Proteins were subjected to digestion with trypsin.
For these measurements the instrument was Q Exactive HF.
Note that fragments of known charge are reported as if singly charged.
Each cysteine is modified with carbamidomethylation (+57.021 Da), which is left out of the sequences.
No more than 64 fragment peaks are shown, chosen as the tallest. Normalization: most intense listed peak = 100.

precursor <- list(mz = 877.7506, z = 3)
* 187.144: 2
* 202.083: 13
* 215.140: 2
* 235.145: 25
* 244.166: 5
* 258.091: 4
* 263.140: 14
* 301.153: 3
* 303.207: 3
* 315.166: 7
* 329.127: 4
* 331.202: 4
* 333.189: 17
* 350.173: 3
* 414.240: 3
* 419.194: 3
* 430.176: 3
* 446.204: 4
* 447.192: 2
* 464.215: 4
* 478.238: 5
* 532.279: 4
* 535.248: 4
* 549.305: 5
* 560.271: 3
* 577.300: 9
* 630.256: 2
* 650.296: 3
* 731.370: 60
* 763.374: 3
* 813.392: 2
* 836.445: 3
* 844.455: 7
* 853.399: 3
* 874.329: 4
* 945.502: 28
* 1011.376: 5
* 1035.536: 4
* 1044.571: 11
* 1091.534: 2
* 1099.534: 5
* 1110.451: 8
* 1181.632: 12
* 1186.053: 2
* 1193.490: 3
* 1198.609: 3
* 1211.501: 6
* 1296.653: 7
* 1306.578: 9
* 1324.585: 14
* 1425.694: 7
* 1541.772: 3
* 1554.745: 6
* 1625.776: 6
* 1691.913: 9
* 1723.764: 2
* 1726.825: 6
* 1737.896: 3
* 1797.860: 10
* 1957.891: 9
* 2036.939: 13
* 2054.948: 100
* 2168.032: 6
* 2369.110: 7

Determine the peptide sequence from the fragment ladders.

The precursor at m/z 877.7506, charge 3+, has a neutral mass of 2630.230 Da.

The y series goes from the C-terminus, and its starting value is water plus a proton (19.018):
y 333.189: +314.171 = possibly K + W
y 535.248: +202.059 = possibly A + M, or D + S
y 731.370: +196.122 = possibly P + V
y 844.455: +113.085 = L/I
y 945.502: +101.047 = T
y 1044.571: +99.069 = V
y 1181.632: +137.061 = H
y 1296.653: +115.021 = D
y 1425.694: +129.041 = E
y 1554.745: +129.051 = E
y 1625.776: +71.031 = A
y 1726.825: +101.049 = T
y 1797.860: +71.035 = A
y 1957.891: +160.031 = C(+57.02)
y 2054.948: +97.057 = P
y 2168.032: +113.084 = L/I
y 2369.110: +201.078 = possibly N + S
Mass difference, last y ion to MH+: 262.13 = possibly V + Y

b series, N-terminal residue first, counted from a proton (1.007):
b2 263.140: +262.133 = possibly V + Y
b3 350.173: +87.033 = S
b4 464.215: +114.042 = N
b5 577.300: +113.085 = L/I

Reading, N- to C-terminus: <262.133>SNLPCATAEEDHVTL<196.122><202.059><314.171> (unresolved stretches are given as masses). L = Leu or Ile.

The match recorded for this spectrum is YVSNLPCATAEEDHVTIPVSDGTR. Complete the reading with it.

262.133 Da is YV, whose residues add up to 262.132.
196.122 Da is PV, whose residues add up to 196.121.
202.059 Da is SD, whose residues add up to 202.059.
314.171 Da is GTR, whose residues add up to 314.170.
Its calculated mass is 2630.228 Da, and the precursor gives 2630.230.

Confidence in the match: 99%
Identified fragments:
187.144: internal TI-CO
202.083: internal SN
215.140: internal TI
235.145: a2
258.091: internal PC
263.140: b2
301.153: internal VSN
315.166: internal SNL
329.127: internal PCA
333.189: y3
350.173: b3
430.176: internal PCAT
446.204: b4-H2O
447.192: b4-NH3
464.215: b4
535.248: y5
549.305: a5
560.271: b5-NH3
577.300: b5
630.256: internal PCATAE
731.370: y7
813.392: y15²⁺
844.455: y8
945.502: y9
1044.571: y10
1181.632: y11
1296.653: y12
1425.694: y13
1554.745: y14
1625.776: y15
1726.825: y16
1797.860: y17
1957.891: y18
2036.939: y19-H2O
2054.948: y19
2168.032: y20
2369.110: y22